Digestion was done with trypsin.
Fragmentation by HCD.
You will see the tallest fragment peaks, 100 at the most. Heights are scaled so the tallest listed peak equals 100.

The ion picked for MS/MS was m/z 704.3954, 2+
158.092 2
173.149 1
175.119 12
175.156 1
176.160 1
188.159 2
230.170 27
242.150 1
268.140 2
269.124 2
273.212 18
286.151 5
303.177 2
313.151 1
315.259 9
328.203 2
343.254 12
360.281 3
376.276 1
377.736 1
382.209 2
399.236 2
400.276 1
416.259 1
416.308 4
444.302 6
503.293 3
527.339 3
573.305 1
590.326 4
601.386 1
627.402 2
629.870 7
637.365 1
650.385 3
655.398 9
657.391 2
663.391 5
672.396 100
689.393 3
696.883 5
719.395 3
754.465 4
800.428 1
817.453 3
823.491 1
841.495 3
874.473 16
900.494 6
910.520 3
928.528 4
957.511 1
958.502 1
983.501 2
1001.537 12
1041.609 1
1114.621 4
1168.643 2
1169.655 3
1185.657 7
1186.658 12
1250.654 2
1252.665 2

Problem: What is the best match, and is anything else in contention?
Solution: (+229.16)-LTM(+15.99)QVSSLQR
Est. probability: 99%

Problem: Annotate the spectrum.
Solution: 158.092 is y1-NH3; 175.119 is y1; 230.170 is tag ion; 286.151 is y2-NH3; 303.177 is y2; 315.259 is a1; 343.254 is b1; 399.236 is y3-NH3; 416.259 is y3; 416.308 is a2; 444.302 is b2; 503.293 is y4; 527.339 is b3-CH4SO; 590.326 is y5; 655.398 is b4-CH4SO; 672.396 is precursor-CH4SO 2+; 689.393 is y6; 719.395 is b4; 754.465 is b5-CH4SO; 800.428 is y7-NH3; 817.453 is y7; 841.495 is b6-CH4SO; 900.494 is y8-CH4SO; 928.528 is b7-CH4SO; 1001.537 is y9-CH4SO; 1041.609 is b8-CH4SO

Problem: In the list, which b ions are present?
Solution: b1, b2 and b4.

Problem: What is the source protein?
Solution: Protein DEK (DEK, P35659, Homo sapiens), residues 66 to 75; the same sequence is also encoded elsewhere (other genes: 1).